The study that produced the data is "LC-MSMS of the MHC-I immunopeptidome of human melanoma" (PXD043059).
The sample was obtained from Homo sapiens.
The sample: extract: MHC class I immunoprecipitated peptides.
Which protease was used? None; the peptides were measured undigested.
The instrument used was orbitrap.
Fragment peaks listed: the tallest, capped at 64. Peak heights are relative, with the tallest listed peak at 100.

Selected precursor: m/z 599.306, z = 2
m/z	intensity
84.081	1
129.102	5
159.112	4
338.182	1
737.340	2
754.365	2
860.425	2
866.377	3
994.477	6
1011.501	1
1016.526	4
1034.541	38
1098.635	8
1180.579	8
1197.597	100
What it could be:
#1 SVKEMRERY (probable, 90%)
Mods: none; Calculated mass: 1196.5972 Da; Source protein: Sodium/potassium-transporting ATPase subunit alpha-1 (ATP1A1, P05023); Position in protein: 466-474; Neutral mass: 1196.597 Da; Stretches of unproven order: S1-V2, K3-E4, M5-E7
Fragment ions: 84.08 is Imm-K-NH3; 159.11 is a2; 338.18 is y2; 737.34 is y5-NH3; 754.37 is y5; 860.43 is b7; 866.38 is y6-NH3; 994.48 is y7-NH3; 1011.50 is y7; 1016.53 is b8; 1197.60 is precursor